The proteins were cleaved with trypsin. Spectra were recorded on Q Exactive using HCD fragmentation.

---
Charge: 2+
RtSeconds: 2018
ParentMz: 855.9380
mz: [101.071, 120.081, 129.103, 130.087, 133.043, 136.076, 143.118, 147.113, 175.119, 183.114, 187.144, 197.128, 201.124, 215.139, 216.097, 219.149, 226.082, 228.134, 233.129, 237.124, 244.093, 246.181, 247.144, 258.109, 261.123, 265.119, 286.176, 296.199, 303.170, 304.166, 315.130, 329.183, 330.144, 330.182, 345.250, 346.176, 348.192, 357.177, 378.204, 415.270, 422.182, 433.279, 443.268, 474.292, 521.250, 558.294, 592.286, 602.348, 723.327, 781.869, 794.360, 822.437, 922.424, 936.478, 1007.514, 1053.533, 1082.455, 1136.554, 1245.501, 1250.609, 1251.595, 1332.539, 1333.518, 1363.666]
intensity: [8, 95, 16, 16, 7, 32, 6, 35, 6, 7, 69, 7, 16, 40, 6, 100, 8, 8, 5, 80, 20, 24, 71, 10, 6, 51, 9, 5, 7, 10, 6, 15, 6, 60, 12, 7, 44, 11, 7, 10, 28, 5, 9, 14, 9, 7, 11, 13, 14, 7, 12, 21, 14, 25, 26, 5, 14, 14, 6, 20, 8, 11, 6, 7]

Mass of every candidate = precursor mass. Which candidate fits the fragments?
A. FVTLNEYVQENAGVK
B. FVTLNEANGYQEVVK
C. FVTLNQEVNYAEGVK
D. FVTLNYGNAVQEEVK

B, namely FVTLNEANGYQEVVK.

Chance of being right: 99%
Labelled peaks: [(101.071, "Q immonium"), (120.081, "F immonium"), (129.103, "y1-H2O"), (130.087, "y1-NH3"), (136.076, "Y immonium"), (147.113, "y1"), (183.114, "int(VT-H2O)"), (187.144, "int(TL-CO)"), (197.128, "int(TL-H2O)"), (201.124, "int(VT)"), (215.139, "int(TL)"), (216.097, "int(NE-CO)"), (219.149, "a2"), (226.082, "int(NE-H2O)"), (228.134, "int(LN)"), (244.093, "int(NE)"), (246.181, "y2"), (247.144, "b2"), (258.109, "int(QE)"), (315.130, "int(NEA)"), (329.183, "int(TLN)"), (330.182, "b3-H2O"), (345.250, "y3"), (348.192, "b3"), (357.177, "int(LNE)"), (443.268, "b4-H2O"), (474.292, "y4"), (558.294, "b5-NH3"), (602.348, "y5"), (822.437, "y7"), (936.478, "y8"), (1007.514, "y9"), (1136.554, "y10"), (1250.609, "y11")]
Likely interfering peptide: TYLSYC(+57.02)QAMAVSC(+57.02)R [z=2] - y1 175.119, b2 265.119, b3 378.204, y3 422.182, y4 521.250, y5 592.286, y6 723.327, y7 794.360, y8 922.424, y9 1082.455